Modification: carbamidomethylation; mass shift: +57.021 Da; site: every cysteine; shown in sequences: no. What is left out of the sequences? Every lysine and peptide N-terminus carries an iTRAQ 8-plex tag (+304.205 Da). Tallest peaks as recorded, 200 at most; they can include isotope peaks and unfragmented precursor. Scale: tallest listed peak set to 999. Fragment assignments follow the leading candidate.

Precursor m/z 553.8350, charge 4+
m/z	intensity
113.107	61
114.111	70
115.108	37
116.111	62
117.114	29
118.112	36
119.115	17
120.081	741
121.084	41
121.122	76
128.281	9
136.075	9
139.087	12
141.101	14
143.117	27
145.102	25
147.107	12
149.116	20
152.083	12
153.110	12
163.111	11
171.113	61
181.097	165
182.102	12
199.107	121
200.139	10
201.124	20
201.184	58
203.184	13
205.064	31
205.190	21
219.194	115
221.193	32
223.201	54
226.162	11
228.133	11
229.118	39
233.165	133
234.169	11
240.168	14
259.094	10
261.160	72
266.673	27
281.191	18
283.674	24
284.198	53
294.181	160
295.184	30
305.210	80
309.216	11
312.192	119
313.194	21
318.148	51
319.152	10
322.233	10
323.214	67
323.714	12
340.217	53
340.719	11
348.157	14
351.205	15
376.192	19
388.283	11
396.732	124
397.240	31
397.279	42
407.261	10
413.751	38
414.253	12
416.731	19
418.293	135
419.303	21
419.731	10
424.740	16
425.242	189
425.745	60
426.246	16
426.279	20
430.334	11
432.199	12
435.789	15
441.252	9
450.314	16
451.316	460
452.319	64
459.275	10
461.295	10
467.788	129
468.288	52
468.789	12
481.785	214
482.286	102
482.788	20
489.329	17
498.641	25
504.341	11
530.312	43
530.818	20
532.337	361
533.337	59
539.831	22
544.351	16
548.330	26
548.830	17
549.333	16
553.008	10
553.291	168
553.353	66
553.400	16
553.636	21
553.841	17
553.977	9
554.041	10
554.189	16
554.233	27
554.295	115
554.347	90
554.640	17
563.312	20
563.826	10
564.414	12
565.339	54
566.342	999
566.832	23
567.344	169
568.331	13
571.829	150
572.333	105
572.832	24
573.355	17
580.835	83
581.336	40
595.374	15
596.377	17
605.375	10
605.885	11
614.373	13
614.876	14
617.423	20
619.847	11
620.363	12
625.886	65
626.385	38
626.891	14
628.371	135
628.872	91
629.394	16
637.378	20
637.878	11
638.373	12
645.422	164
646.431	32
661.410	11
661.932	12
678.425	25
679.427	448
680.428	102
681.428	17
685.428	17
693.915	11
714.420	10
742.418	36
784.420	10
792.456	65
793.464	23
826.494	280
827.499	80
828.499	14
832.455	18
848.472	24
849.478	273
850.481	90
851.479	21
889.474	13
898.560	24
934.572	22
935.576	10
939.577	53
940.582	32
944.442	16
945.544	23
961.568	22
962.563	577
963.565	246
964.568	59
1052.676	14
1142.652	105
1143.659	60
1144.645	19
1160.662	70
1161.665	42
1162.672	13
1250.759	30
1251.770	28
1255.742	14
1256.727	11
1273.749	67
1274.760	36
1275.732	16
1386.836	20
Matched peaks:
- tag reporter, 113.11
- tag reporter, 114.11
- tag reporter, 115.11
- tag reporter, 116.11
- tag reporter, 117.11
- tag reporter, 118.11
- tag reporter, 119.12
- tag reporter, 121.12
- GL-CO internal, 143.12
- GL internal, 171.11
- PT-H2O internal, 181.10
- PT-H2O internal isotope, 182.10
- PT internal, 199.11
- NI-CO internal, 200.14
- LD-CO internal, 201.12
- M(+15.99)G internal, 205.06
- y1++, 226.16
- NI internal, 228.13
- LD internal, 229.12
- LF-CO internal, 233.17
- LF-CO internal isotope, 234.17
- LF internal, 261.16
- y2++, 283.67
- LPT-H2O internal, 294.18
- LPT-H2O internal isotope, 295.18
- cleaved tag, 305.21
- LPT internal, 312.19
- LPT internal isotope, 313.19
- IM(+15.99)G internal, 318.15
- IM(+15.99)G internal isotope, 319.15
- y3++, 340.22
- y3++ isotope, 340.72
- y4++, 413.75
- y4++ isotope, 414.25
- b1+, 418.29
- y1+, 451.32
- y1+ isotope, 452.32
- a2+, 504.34
- b2+, 532.34
- b2+ isotope, 533.34
- y2-H2O+, 548.33
- y2-H2O+ isotope, 549.33
- y2+, 566.34
- y2+ isotope, 567.34
- a3+, 617.42
- y8++, 625.89
- y8++ isotope, 626.39
- y8++ 2nd isotope, 626.89
- b3+, 645.42
- b3+ isotope, 646.43
- y3-H2O+, 661.41
- y3+, 679.43
- y3+ isotope, 680.43
- y3+ 2nd isotope, 681.43
- PTLLFL internal, 685.43
- b4+, 792.46
- b4+ isotope, 793.46
- y4+, 826.49
- y4+ isotope, 827.50
- y4+ 2nd isotope, 828.50
- b5-NH3+, 832.46
- b5+, 849.48
- b5+ isotope, 850.48
- b5+ 2nd isotope, 851.48
- b6-CH4SO+, 898.56
- a6+, 934.57
- a6+ isotope, 935.58
- y5+, 939.58
- y5+ isotope, 940.58
- b6-NH3+, 945.54
- b6+, 962.56
- b6+ isotope, 963.57
- b6+ 2nd isotope, 964.57
- b8-H2O+, 1142.65
- b8-H2O+ isotope, 1143.66
- b8+, 1160.66
- b8+ isotope, 1161.67
- b8+ 2nd isotope, 1162.67
- y8+, 1250.76
- y8+ isotope, 1251.77
- b9-H2O+, 1255.74
- b9-NH3+, 1256.73
- b9+, 1273.75
- b9+ isotope, 1274.76
- b10+, 1386.84
Putative peptide: LNIM(+15.99)GLPTLLFLDK - high, 99%
Calculated mass: 2211.3162 Da | Precursor error: -2.4 ppm | Cleavages seen: 12 of 13 | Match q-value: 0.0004 | Precursor neutral mass: 2211.311 Da

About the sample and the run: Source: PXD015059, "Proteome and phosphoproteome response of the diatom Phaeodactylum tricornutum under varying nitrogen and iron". Organism of origin: Phaeodactylum tricornutum. Experimental condition: material: cells. The digestion used trypsin. Run on LTQ Orbitrap Velos.